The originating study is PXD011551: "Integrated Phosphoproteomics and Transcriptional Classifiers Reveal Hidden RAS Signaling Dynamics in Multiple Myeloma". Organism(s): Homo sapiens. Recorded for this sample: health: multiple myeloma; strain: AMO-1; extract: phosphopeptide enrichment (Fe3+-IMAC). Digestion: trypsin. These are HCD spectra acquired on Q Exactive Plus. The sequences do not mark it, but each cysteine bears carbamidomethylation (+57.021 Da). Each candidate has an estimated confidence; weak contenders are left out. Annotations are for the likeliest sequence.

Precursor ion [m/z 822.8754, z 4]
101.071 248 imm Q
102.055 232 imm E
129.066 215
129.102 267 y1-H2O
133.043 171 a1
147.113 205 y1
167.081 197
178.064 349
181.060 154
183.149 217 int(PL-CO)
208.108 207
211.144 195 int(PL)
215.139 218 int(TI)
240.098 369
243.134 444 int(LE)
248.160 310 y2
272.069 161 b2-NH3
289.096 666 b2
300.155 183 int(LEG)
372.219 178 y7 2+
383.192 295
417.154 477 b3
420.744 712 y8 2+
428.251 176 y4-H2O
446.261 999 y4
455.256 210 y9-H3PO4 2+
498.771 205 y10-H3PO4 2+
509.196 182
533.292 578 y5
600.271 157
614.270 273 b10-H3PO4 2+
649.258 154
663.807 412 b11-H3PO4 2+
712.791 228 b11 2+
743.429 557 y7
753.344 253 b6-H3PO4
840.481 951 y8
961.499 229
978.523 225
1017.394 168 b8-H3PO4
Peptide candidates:
1. CQQPRT(+79.97)PS(+79.97)PLVLEGTIEQSS(+79.97)PPLSPTTK | high
Chemical formula: C131H221N36O54P3S; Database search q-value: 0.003; Taxon: Homo sapiens; Measured neutral mass: 3287.472 Da; Stretches of unproven order: C1-Q2, P4-V11, L12-S20, P22-L23, P25-T26